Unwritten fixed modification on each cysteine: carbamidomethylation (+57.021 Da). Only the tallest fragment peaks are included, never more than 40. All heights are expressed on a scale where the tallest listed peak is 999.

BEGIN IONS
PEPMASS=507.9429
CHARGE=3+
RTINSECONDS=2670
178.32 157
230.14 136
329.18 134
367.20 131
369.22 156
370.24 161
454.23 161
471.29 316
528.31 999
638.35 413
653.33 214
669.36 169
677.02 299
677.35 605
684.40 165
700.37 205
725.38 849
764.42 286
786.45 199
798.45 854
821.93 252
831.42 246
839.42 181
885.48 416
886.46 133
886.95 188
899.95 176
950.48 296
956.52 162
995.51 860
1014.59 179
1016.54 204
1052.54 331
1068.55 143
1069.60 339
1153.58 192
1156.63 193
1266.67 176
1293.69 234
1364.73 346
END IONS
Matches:
1. APALTGGVNSAISHAR, confident
Formula: C64H108N22O21 | Calculated mass: 1520.8059 Da | Intensity explained: 68% | Bonds covered: 13 of 15 | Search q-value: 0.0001 | Order not shown by the fragments: A1-P2, G7-V8
Annotated peaks: z2 = 230.14 | internal-LTGG = 329.18 | z3 = 367.20 | c4 = 370.24 | z4 = 454.23 | c5 = 471.29 | c6 = 528.31 | z6 = 638.35 | z14^2 = 669.36 | c8 = 684.40 | z7 = 725.38 | c9 = 798.45 | z8 = 839.42 | c10 = 885.48 | c11 = 956.52 | z10 = 995.51 | z11 = 1052.54 | y11 = 1068.55 | c12 = 1069.60 | z12 = 1153.58 | c13 = 1156.63 | z13 = 1266.67 | c14 = 1293.69 | c15 = 1364.73

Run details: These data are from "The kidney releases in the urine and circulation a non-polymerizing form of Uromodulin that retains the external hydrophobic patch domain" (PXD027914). Conditions of this sample: organism: Homo sapiens; method: Orbitrap Fusion Lumos, trypsin digest, EThcD. Proteolytic enzyme: trypsin. MS/MS fragmentation: EThcD.